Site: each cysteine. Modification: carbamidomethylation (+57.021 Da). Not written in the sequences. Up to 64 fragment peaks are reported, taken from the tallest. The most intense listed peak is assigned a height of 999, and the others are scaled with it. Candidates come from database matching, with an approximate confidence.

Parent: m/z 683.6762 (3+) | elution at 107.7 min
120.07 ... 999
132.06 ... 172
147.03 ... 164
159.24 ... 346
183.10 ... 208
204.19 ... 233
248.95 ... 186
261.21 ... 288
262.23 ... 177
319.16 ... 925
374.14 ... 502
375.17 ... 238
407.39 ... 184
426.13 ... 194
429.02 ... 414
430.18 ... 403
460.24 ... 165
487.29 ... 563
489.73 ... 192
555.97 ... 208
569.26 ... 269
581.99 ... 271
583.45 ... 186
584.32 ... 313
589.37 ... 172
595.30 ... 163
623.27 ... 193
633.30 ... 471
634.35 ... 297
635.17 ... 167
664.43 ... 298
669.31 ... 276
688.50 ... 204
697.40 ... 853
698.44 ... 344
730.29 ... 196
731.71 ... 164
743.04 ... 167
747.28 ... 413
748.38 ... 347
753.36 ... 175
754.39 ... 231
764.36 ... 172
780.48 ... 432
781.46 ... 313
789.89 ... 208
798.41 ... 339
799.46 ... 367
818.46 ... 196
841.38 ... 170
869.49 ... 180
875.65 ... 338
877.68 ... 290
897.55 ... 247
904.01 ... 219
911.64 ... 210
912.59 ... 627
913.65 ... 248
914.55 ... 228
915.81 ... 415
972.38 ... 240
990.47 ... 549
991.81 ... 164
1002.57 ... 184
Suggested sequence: IPYLPITNFN(deam)QNWQDGK
Estimated probability: 80%
Also possible: IPYLPITNFNQN(deam)WQDGK, 10%; IPYLPITNFNQ(deam)NWQDGK, 5%
Protein's organism: Homo sapiens
Peak annotations for the first candidate:
| m/z | ion |
|---|---|
| 147.03 | y1 |
| 204.19 | y2 |
| 319.16 | y3 |
| 633.30 | y5 |
| 747.28 | y6 |
| 990.47 | y8 |
| 569.26 | y9++ |
| 487.29 | b4 |
| 584.32 | b5 |
| 697.40 | b6 |
| 798.41 | b7 |
| 912.59 | b8 |
| 730.29 | y6-NH3 |
| 972.38 | y8-H2O |
| 780.48 | b7-H2O |
| 183.10 | a2 |
| 374.14 | b3 or y6++ |
| 120.07 | imm. F |
| 159.24 | imm. W |
| 698.44 | b6 isotope |
| 913.65 | b8 isotope |

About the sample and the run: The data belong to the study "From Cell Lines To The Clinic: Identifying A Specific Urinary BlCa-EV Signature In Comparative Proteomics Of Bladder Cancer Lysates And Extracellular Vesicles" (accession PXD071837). Species: Homo sapiens. Enzyme: trypsin. The spectra come from Orbitrap Eclipse, and fragmentation was by HCD. Fragment tolerance: 0.5 m/z.